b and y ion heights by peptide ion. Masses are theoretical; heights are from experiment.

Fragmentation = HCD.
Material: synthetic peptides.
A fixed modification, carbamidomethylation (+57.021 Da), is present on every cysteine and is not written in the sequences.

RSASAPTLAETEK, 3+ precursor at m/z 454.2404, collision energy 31
147.113	12	y(1)
276.155	5	y(2)
285.653	2	b(6)²⁺
315.178	4	b(3)
336.177	4	b(7)²⁺
345.687	2	y(6)²⁺
377.203	17	y(3)
402.210	22	b(4)
444.737	12	y(8)²⁺
473.247	100	b(5)
506.246	13	y(4)
577.283	49	y(5)
671.347	17	b(7)
690.367	26	y(6)
784.431	2	b(8)
791.415	19	y(7)
888.467	5	y(8)

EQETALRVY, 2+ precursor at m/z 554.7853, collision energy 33
182.081	29	y(1)
258.108	23	b(2)
281.150	9	y(2)
387.151	3	b(3)
437.251	56	y(3)
550.335	80	y(4)
621.372	92	y(5)
722.420	100	y(6)
828.421	6	b(7)
851.462	100	y(7)

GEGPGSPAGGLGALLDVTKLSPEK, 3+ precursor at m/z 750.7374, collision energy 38
147.113	26	y(1)
187.071	31	b(2)
187.108	7	y(3)²⁺
244.093	15	b(3)
276.155	12	y(2)
341.146	4	b(4)
351.213	3	y(6)²⁺
373.208	100	y(3)
398.167	2	b(5)
401.737	3	y(7)²⁺
451.271	7	y(8)²⁺
460.240	64	y(4)
485.199	13	b(6)
508.785	4	y(9)²⁺
565.327	8	y(10)²⁺
573.324	31	y(5)
621.869	3	y(11)²⁺
653.289	1	b(8)
657.387	3	y(12)²⁺
685.898	4	y(13)²⁺
701.419	21	y(6)
742.440	2	y(14)²⁺
767.332	2	b(10)
770.951	1	y(15)²⁺
799.462	8	y(16)²⁺
802.467	34	y(7)
834.980	3	y(17)²⁺
883.507	16	y(18)²⁺
901.535	22	y(8)
927.023	1	y(19)²⁺
937.437	2	b(12)
1008.474	3	b(13)
1016.562	43	y(9)
1129.646	34	y(10)
1242.730	17	y(11)
1313.767	6	y(12)
1370.789	19	y(13)
1483.873	2	y(14)
1540.895	2	y(15)
1597.916	3	y(16)
1668.953	1	y(17)

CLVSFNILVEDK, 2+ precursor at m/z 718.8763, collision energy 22
147.113	2	y(1)
262.140	6	y(2)
274.122	74	b(2)
373.190	50	b(3)
391.182	17	y(3)
460.222	8	b(4)
490.251	13	y(4)
582.319	3	y(10)²⁺
603.335	12	y(5)
607.291	2	b(5)
716.419	5	y(6)
830.462	18	y(7)
834.418	5	b(7)
947.502	4	b(8)
977.530	22	y(8)
1046.570	7	b(9)
1064.562	100	y(9)
1163.631	95	y(10)
1175.613	2	b(10)
1276.715	2	y(11)

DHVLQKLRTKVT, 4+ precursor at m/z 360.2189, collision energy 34
110.071	11	imm. H
120.066	30	y(1)
219.134	7	y(2)
253.093	100	b(2)
352.162	73	b(3)
359.235	6	y(6)²⁺
395.927	2	y(10)³⁺
407.247	3	b(10)³⁺
423.282	10	y(7)²⁺
440.270	3	b(11)³⁺
465.246	11	b(4)
487.311	1	y(8)²⁺
543.853	2	y(9)²⁺
593.304	1	b(5)
604.378	2	y(5)
610.367	3	b(10)²⁺
717.462	3	y(6)
845.557	1	y(7)

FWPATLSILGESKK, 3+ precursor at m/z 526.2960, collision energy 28
147.113	5	y(1)
331.198	2	y(6)²⁺
334.155	19	b(2)
538.322	3	y(10)²⁺
548.304	7	y(5)
573.840	3	y(11)²⁺
622.366	100	y(12)²⁺
661.388	4	y(6)
715.888	5	b(13)²⁺
716.377	4	b(6)
774.472	2	y(7)
861.504	7	y(8)
974.588	2	y(9)
1075.636	5	y(10)

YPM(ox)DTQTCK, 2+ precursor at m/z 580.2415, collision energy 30
147.113	3	y(1)
261.123	4	b(2)
307.143	5	y(2)
408.191	4	y(3)
450.184	3	y(7)²⁺
498.710	100	y(8)²⁺
523.186	2	b(4)
536.250	2	y(4)
637.297	6	y(5)
752.324	11	y(6)
899.360	14	y(7)
996.412	6	y(8)

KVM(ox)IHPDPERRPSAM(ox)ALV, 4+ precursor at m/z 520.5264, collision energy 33
118.086	82	y(1)
228.171	3	b(2)
231.170	14	y(2)
313.178	9	b(5)²⁺
375.206	4	b(3)
419.218	19	b(7)²⁺
488.290	6	b(4)
508.787	4	y(9)²⁺
520.609	7	b(13)³⁺
532.266	3	b(9)²⁺
544.288	2	b(14)³⁺
593.299	40	b(15)³⁺
616.978	100	b(16)³⁺
617.978	25	y(16)³⁺
621.835	30	y(11)²⁺
625.349	22	b(5)
651.001	5	y(17)³⁺
654.673	44	b(17)³⁺
679.348	2	y(12)²⁺
727.875	14	y(13)²⁺
796.404	3	y(14)²⁺
837.429	36	b(7)
852.946	2	y(15)²⁺
924.964	3	b(16)²⁺

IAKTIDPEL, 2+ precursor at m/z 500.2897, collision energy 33
132.102	100	y(1)
185.128	29	b(2)
261.145	2	y(2)
313.223	16	b(3)
321.695	5	b(6)²⁺
358.197	24	y(3)
370.221	7	b(7)²⁺
414.271	21	b(4)
434.742	3	b(8)²⁺
473.224	7	y(4)
527.355	10	b(5)
739.435	5	b(7)
815.451	31	y(7)
868.477	47	b(8)
886.488	34	y(8)

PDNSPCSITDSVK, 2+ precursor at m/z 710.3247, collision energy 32
147.113	57	y(1)
213.087	68	b(2)
246.181	12	y(2)
327.130	37	b(3)
333.213	16	y(3)
414.162	34	b(4)
448.240	13	y(4)
455.221	17	y(8)²⁺
503.747	17	y(9)²⁺
549.288	26	y(5)
662.372	9	y(6)
749.404	18	y(7)
909.435	11	y(8)
1006.487	100	y(9)
1087.436	10	b(10)
1093.519	24	y(10)
1207.562	27	y(11)

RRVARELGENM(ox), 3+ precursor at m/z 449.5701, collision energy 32
157.108	10	b(2)²⁺
166.053	42	y(1)
206.643	2	b(3)²⁺
280.096	8	y(2)
313.210	2	b(2)
320.212	20	b(5)²⁺
384.733	7	b(6)²⁺
441.275	5	b(7)²⁺
469.786	23	b(8)²⁺
534.307	92	b(9)²⁺
591.329	100	b(10)²⁺